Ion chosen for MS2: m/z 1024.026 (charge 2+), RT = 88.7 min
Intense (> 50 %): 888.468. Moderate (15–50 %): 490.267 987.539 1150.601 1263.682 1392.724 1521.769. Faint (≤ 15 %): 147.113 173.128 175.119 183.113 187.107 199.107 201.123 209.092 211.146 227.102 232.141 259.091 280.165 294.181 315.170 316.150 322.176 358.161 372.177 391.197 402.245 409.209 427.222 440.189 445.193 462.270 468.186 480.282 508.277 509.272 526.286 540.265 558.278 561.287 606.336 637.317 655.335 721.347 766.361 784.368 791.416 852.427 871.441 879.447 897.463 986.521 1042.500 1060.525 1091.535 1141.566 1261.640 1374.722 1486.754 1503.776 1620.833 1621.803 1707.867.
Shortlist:
1. EPISVEELYVPGQGFGLGR, 99%
Modifications: none
Formula: C93H143N23O29
Matched intensity: 83%
Backbone bonds with an ion: 14 of 18
Source protein: Glycosyltransferase 61 catalytic domain-containing protein (Pden_2006, A1B3K4)
Species: Paracoccus denitrificans
Neutral mass: 2046.037 Da
Fragment assignments:
mz,ion
173.128,int IS-CO
175.119,y1
183.113,int IS-H2O
187.107,int SV
199.107,a2
201.123,int IS
209.092,b2-H2O
211.146,int PI
227.102,b2
232.141,y2
259.091,int EE
316.150,int SVE
322.176,b3-H2O
358.161,int VEE
372.177,int EEL
402.245,y4
409.209,b4-H2O
427.222,b4
445.193,int SVEE
508.277,b5-H2O
526.286,b5
606.336,y6
637.317,b6-H2O
655.335,b6
766.361,b7-H2O
784.368,b7
791.416,y8
871.441,y9-NH3
879.447,b8-H2O
888.468,y9
897.463,b8
987.539,y10
1042.500,b9-H2O
1060.525,b9
1150.601,y11
1263.682,y12
1374.722,y13-H2O
1392.724,y13
1521.769,y14
1620.833,y15
1707.867,y16

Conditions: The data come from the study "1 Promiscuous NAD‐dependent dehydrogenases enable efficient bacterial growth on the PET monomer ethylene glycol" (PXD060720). organism=Paracoccus denitrificans SD1. Cell pellets lysed in detergent with heat and sonication, reduced (TCEP), alkylated (iodoacetamide), SP3 cleanup and tryptic digest, C18 desalting; nanoLC C18 reversed-phase, Orbitrap, data-independent acquisition. Conditions of this sample: material: cells. The proteins underwent trypsin digestion. Which instrument and fragmentation? Orbitrap Exploris 480 and HCD.